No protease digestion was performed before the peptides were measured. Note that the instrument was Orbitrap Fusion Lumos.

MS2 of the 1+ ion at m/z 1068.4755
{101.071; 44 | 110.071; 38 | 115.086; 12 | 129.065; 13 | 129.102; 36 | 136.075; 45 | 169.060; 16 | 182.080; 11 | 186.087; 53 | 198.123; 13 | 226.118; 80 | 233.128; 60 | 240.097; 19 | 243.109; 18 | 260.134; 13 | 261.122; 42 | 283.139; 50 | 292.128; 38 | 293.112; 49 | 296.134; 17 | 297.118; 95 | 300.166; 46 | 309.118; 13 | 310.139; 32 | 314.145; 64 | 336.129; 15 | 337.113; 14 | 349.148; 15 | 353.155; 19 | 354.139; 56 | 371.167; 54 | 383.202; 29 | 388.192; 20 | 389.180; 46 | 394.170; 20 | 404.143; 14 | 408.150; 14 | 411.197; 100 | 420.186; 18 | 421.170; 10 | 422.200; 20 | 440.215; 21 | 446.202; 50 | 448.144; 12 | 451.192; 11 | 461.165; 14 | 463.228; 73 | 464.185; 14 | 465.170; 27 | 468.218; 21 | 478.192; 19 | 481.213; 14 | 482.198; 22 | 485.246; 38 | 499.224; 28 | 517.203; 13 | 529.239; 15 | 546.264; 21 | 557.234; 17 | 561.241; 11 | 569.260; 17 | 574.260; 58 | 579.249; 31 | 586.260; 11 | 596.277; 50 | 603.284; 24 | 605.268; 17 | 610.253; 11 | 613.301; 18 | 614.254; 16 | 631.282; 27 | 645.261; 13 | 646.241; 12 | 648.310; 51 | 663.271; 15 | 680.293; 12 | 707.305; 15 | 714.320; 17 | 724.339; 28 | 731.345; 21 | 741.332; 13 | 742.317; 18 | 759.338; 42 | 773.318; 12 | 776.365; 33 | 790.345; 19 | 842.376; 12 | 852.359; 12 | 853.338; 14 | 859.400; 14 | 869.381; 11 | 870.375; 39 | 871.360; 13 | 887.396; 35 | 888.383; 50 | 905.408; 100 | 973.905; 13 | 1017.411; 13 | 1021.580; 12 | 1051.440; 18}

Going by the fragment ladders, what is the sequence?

The neutral mass calculated from the precursor m/z 1068.4755 and charge 1+ is 1067.468 Da.

y ions read from the C-terminal end; the starting point is water plus a proton (19.018):
y1 182.080: +163.062 = Y
y2 310.139: +128.059 = Q
y(n) 680.293: +370.154 = a stretch of undetermined residues
y(n) 905.408: +225.115 = a gap that fits P + Q (order open)
Delta mass, final y ion to intact peptide (MH+): 163.07 = Y

The b-ion series, read from the N-terminus, with a start of 1.007 (one proton):
b2 261.122: +260.115 = a gap that fits L/I + M(+15.99), or P + Y (order open)
b3 389.180: +128.058 = Q
b4 446.202: +57.022 = G
b5 574.260: +128.058 = Q
b6 631.282: +57.022 = G
b7 759.338: +128.056 = Q
b8 887.396: +128.058 = Q
From the last b ion up to MH+ less water: 163.07 = Y

Across the two ladders, b 261.122 to the complement of y 905.408: 97.05 = P

The match is the peptide YPQGQGQQY. Its calculated mass is 1067.467 Da.

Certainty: 0.99
What each peak is: imm Q (101.07), imm Y (136.08), y1 (182.08), a2 (233.13), internal GQG (243.11), b2 (261.12), internal PQG (283.14), y2-H2O (292.13), y2 (310.14), internal QGQ (314.15), internal QGQG (371.17), b3 (389.18), internal PQGQ (411.20), y3-H2O (420.19), b4 (446.20), internal PQGQG (468.22), y4-NH3 (478.19), a5 (546.26), b5-NH3 (557.23), b5 (574.26), internal PQGQGQ (596.28), a6 (603.28), b6-NH3 (614.25), b6 (631.28), y6-NH3 (663.27), y6 (680.29), a7 (731.35), b7-H2O (741.33), b7-NH3 (742.32), b7 (759.34), a8 (859.40), b8-H2O (869.38), b8-NH3 (870.38), b8 (887.40), y8-NH3 (888.38), y8 (905.41), prec-NH3 (1051.44)